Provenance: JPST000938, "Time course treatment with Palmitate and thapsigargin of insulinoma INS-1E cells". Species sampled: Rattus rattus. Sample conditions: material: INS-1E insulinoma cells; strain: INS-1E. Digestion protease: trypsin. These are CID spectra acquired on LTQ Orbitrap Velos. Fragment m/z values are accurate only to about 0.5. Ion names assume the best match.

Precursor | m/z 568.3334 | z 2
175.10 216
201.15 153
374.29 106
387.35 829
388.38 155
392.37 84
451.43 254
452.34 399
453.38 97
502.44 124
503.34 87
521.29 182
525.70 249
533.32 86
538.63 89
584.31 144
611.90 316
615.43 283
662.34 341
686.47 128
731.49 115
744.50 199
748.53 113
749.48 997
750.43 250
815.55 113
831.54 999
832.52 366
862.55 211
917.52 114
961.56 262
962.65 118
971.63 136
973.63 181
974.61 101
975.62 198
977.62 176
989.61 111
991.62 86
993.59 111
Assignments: 175.10 [y1]; 387.35 [y3]; 502.44 [y4]; 615.43 [y5]; 744.50 [y6]; 392.37 [b1]; 521.29 [b2]; 749.48 [b4]; 862.55 [b5]; 961.56 [b6]; 731.49 [b4-H2O]; 388.38 [y3 M+1]; 750.43 [b4 M+1]; 962.65 [b6 M+1]
Best match: [+304.2054]-SELDIVR [very strong, 99%]
Modifications: an iTRAQ 8-plex tag on the N-terminus
Calculated mass: 1134.6551 Da
Mass error: -2.5 ppm
Matched intensity: 43%
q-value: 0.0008
Precursor neutral mass: 1134.652 Da
Order not shown by the fragments: none